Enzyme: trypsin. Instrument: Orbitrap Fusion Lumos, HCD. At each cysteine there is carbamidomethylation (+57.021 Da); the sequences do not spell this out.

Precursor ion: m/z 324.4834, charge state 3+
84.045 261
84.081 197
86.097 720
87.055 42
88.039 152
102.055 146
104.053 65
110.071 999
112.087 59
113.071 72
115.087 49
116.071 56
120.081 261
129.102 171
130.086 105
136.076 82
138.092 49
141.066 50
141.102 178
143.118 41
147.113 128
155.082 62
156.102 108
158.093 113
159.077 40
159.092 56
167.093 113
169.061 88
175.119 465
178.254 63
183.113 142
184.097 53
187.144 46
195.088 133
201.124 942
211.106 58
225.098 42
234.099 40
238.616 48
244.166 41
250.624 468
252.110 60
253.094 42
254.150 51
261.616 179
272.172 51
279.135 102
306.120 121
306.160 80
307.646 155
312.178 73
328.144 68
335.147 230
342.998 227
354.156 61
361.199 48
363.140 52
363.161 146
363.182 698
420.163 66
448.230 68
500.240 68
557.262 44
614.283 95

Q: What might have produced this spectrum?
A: DLEGGHGMR
Confidence: firm, 99%
Other possibilities: none close

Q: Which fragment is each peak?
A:
110.07: immonium H
201.12: a2
86.10: immonium L/I
363.18: y3
250.62: y4++
175.12: y1
84.05: immonium E-H2O
307.65: y6++
88.04: a1
102.06: immonium E
363.16: y7-H2O++
195.09: int. GH
167.09: int. GH-CO
158.09: y1-NH3
279.14: y5++
614.28: y6
306.16: y2
500.24: y4
104.05: immonium M
252.11: int. GGH
112.09: immonium R-NH3
211.11: b2-H2O
557.26: y5

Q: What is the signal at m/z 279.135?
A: The signal at m/z 279.135 is annotated y5++: the last 5 residues (GHGMR), charge 2+.

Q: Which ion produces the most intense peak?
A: At m/z 110.071 the ion is immonium H, which denotes the immonium ion of histidine.

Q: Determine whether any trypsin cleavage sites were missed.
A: No missed cleavages.

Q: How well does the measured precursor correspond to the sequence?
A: We calculate m/z 324.4836, so the error is -0.7 ppm.